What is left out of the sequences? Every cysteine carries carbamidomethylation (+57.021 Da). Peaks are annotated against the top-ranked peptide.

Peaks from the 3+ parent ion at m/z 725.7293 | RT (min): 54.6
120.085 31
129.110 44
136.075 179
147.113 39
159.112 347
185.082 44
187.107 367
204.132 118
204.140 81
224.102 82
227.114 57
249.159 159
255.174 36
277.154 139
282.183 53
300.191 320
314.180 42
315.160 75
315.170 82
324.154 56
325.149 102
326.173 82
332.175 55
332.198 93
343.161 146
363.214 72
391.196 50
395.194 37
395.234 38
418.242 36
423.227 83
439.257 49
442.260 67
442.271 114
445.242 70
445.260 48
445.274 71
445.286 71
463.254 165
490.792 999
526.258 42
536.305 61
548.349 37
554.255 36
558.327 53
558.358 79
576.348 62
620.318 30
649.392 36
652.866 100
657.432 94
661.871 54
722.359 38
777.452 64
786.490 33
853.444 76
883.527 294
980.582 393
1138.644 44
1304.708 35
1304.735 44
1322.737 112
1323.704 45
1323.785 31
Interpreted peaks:
  147.113 y1 +K
  204.132 y2 +G
  332.198 y3 +Q
  445.274 y4 +L
  558.358 y5 +L
  657.432 y6 +V
  786.490 y7 +E
  883.527 y8 +P
  442.271 y8²⁺
  980.582 y9 +P
  490.792 y9²⁺
  1138.644 y11 +GT
  1322.737 y13 +PS
  661.871 y13²⁺
  187.107 b2 +SV
  300.191 b3 +L
  463.254 b4 +Y
  576.348 b5 +I
  853.444 b8 +GGY
  314.180 y3-H2O
  315.170 y3-NH3
  1304.708 y13-H2O
  652.866 y13-H2O²⁺
  282.183 b3-H2O
  445.242 b4-H2O
  558.327 b5-H2O
  159.112 a2
  548.349 a5
  249.159 int(LY-CO)
  277.154 int(LY)
  324.154 int(PPE)
  326.173 int(PEV)
  343.161 int(PSGT)
  391.196 int(YIGG)
  423.227 int(PPEV)
  439.257 int(PEVL)
  536.305 int(PPEVL)
  649.392 int(PPEVLL)
  136.075 immonium Y
Proposed sequence: SVLYIGGYPSGTPPEVLLQGK, probability 99%
Modifications: none
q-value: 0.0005
Order taken from the database: S1-V2, G6-Y8, P9-S10, G11-T12

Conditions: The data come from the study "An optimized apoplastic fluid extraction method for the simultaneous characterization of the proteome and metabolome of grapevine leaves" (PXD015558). The specimen is from Vitis vinifera. The study optimises a vacuum-infiltration-centrifugation method to extract apoplastic fluid from grapevine leaves for simultaneous proteome and metabolome profiling. Two cultivars, Trincadeira and Regent, were sampled from clonal plants. Proteins were fractionated by 1D gel and digested in-gel. Conditions of this sample: material: leaf apoplastic fluid; extract: apoplastic proteins, methanol/ammonium acetate precipitated, in-gel trypsin digest. Proteolysis was carried out with trypsin. Acquisition was done on TripleTOF 6600.